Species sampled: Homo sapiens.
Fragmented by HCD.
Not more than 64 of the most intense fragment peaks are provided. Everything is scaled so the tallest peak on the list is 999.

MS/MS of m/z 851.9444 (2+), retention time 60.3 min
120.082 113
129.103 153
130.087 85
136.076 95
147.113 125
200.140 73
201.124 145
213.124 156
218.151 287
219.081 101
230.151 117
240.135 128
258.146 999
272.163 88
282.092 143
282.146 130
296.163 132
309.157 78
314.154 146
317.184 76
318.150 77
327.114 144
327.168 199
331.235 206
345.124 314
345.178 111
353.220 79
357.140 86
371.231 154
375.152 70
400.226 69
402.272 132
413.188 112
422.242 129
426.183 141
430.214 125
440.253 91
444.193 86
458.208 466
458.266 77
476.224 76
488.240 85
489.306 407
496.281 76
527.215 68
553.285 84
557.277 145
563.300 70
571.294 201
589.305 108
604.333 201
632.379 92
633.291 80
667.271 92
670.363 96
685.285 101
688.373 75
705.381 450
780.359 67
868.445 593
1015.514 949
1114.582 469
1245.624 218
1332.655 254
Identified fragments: 147.113 = y1, 218.151 = y2, 331.235 = y3, 402.272 = y4, 489.306 = y5, 604.333 = y6, 705.381 = y7, 868.445 = y8, 1015.514 = y9, 1114.582 = y10, 1245.624 = y11, 1332.655 = y12, 258.146 = b3, 371.231 = b4, 458.266 = b5, 589.305 = b6, 688.373 = b7, 129.103 = y1-18, 130.087 = y1-17, 200.140 = y2-18, 201.124 = y2-17, 240.135 = b3-18, 353.220 = b4-18, 440.253 = b5-18, 571.294 = b6-18, 670.363 = b7-18, 230.151 = a3, 219.081 = internal-SM, 272.163 = internal-SAI, 318.150 = internal-SMV, 375.152 = internal-TDSA, 527.215 = internal-FYTD, 120.082 = immonium F, 136.076 = immonium Y
Candidates: {"SGILSMVFYTDSAIAK": "99%"}
Modified residues: none
Theoretical neutral mass: 1701.8648 Da
Share of listed intensity explained: 66%
Protein's organism: Homo sapiens
Precursor neutral mass: 1701.874 Da